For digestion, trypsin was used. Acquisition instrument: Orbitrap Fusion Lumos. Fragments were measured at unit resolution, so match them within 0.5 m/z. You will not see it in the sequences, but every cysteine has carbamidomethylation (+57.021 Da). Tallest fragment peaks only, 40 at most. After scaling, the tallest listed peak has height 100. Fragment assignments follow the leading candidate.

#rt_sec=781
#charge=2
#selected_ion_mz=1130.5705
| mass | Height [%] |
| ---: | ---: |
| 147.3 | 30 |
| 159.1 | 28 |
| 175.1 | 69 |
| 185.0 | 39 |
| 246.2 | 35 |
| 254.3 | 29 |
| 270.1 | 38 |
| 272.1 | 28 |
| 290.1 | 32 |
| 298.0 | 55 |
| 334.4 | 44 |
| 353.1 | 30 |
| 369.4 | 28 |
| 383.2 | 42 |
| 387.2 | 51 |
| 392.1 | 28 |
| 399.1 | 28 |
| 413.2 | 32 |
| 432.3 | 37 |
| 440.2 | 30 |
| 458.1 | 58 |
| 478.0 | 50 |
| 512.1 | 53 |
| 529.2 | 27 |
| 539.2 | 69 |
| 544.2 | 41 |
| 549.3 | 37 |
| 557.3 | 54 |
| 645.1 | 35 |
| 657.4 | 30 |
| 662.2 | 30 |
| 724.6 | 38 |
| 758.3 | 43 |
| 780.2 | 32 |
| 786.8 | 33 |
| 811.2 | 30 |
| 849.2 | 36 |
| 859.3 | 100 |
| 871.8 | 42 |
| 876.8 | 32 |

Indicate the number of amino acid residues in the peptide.
20 residues long.

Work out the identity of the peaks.
175.1 -> y1 +R | 290.1 -> y2 +D | 645.1 -> y5 +QQV | 758.3 -> y6 +L | 859.3 -> y7 +T | 159.1 -> b2 +GT | 272.1 -> b3 +L | 387.2 -> b4 +D | 458.1 -> b5 +A | 557.3 -> b6 +V | 254.3 -> b3-18 | 440.2 -> b5-18 | 539.2 -> b6-18 | 529.2 -> a6

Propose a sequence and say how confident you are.
GTLDAVLTDEEEKTLQQVDR
Confidence: 0.99
Also possible: -

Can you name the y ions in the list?
y1, y2, y5, y6 and y7.

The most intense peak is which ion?
The m/z 859.3 peak is y7, meaning the last 7 residues (TLQQVDR), charge 1+.

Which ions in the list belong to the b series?
b2, b3, b4, b5 and b6.

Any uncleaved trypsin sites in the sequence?
Yes; the enzyme missed 1, after K13.